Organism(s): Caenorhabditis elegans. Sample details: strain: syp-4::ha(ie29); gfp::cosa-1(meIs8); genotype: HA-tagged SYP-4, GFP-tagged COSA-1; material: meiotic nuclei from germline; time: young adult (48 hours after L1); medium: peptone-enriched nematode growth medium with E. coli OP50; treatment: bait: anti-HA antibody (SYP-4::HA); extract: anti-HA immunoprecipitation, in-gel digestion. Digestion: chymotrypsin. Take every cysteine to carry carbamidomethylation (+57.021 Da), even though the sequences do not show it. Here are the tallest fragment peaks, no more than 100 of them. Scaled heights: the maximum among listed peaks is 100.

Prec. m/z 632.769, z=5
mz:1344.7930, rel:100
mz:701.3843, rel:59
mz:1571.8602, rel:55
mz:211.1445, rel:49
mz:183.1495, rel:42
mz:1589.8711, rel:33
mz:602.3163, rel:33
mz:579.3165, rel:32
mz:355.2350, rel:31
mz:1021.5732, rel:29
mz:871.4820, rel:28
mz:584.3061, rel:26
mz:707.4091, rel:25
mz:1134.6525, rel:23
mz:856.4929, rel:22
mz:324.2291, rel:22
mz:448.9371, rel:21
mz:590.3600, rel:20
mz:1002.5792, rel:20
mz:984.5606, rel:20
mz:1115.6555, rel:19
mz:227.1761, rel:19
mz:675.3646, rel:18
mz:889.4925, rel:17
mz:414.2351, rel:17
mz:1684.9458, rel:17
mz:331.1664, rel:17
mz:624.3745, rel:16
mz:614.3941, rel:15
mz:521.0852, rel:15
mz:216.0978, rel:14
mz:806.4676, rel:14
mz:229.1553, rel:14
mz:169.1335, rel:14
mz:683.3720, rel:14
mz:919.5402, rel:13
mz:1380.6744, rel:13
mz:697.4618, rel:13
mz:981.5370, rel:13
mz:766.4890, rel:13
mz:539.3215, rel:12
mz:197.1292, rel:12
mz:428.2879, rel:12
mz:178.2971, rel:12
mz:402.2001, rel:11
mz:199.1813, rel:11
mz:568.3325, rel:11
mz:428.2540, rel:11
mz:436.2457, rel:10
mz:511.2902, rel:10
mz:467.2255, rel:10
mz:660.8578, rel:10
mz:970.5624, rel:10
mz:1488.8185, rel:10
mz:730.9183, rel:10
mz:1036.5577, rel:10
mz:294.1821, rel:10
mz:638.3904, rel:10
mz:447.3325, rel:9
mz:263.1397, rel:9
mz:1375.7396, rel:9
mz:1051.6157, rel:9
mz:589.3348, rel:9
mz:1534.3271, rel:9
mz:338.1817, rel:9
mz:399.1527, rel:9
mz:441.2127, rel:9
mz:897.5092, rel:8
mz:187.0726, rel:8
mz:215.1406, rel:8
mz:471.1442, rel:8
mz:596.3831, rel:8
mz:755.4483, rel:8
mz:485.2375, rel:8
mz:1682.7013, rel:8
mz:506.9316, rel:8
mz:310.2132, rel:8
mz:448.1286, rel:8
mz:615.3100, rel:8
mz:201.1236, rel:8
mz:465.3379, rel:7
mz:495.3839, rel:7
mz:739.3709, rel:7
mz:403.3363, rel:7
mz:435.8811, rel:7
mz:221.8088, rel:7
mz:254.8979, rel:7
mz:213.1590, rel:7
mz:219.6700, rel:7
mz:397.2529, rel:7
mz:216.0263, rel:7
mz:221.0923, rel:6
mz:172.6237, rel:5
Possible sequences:
1. DASKTVVPVVGGHAGITIIPLLSQVKPSTKF, probability 99%
PTMs: none
Molecular formula: C145H243N37O41
Bond coverage: 16 of 30
Protein: Malate dehydrogenase, mitochondrial (mdh-2, O02640)
Protein positions: 192-222
Measured neutral mass: 3158.809 Da
Specificity: one end was not made by the enzyme
Peaks accounted for: y2 (294.18); y5 (579.32); y6 (707.41); y9 (1021.57); y9++ (511.29); y10 (1134.65); y11++ (624.37); y12 (1344.79); y12+++ (448.94); y18+++ (638.39); b2 (187.07); b4 (402.20); b6 (602.32); b7 (701.38); b9 (897.51); b15 (1375.74); b16 (1488.82); b17 (1589.87); b5-H2O (485.24); b6-H2O (584.31); b7-H2O (683.37); b17-H2O (1571.86); b18-H2O (1684.95); int. VP-CO (169.13); int. IP-CO (183.15); int. VP (197.13); int. II-CO (199.18); int. TV (201.12); int. IP (211.14); int. IT (215.14); int. SQ (216.10); int. II (227.18); int. IIP (324.23); int. KPST (414.24); int. LSQV (428.25); int. KTVV (428.29); int. PLLSQ (539.32)